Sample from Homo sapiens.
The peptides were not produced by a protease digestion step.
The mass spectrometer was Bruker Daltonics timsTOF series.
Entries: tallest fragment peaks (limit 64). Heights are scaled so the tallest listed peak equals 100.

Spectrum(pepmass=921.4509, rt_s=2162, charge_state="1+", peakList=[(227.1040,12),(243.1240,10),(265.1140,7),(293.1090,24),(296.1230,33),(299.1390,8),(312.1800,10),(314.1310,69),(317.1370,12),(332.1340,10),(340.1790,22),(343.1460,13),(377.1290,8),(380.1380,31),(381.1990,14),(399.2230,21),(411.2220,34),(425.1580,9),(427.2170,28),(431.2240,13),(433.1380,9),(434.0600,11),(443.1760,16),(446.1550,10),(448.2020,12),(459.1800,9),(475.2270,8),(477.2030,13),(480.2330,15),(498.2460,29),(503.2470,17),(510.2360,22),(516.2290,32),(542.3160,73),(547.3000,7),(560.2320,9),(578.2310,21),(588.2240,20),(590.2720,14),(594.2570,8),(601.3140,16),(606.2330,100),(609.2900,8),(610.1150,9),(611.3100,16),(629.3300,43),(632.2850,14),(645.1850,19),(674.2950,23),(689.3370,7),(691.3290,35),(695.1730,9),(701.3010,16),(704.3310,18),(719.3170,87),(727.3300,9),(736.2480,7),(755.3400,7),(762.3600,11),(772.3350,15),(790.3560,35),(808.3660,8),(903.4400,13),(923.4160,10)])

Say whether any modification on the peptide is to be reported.
Negative.

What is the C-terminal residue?
L/I (leucine or isoleucine).

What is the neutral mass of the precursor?
920.444 Da, found by subtracting 1.00728 from the m/z and multiplying the difference by 1.

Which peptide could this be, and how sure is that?
YESPEIAL
Match probability: 0.99

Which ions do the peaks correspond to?
265.11 (a2), 293.11 (b2), 296.12 (internal-ESP-H2O), 314.13 (internal-ESP), 340.18 (internal-PEI), 380.14 (b3), 411.22 (internal-PEIA), 427.22 (internal-SPEI), 443.18 (internal-ESPE), 459.18 (b4-H2O), 477.20 (b4), 542.32 (y5), 578.23 (a5), 588.22 (b5-H2O), 606.23 (b5), 629.33 (y6), 691.33 (a6), 701.30 (b6-H2O), 719.32 (b6), 762.36 (a7), 772.34 (b7-H2O), 790.36 (b7), 903.44 (parent-H2O)

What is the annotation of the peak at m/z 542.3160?
m/z 542.3160 is labelled y5, which refers to the last 5 residues (PEIAL), charge 1+.

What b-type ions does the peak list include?
b2, b3, b4, b5, b6 and b7.

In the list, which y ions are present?
y5 and y6.

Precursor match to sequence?
Since the calculated m/z is 921.4564, the error works out to -6.0 ppm.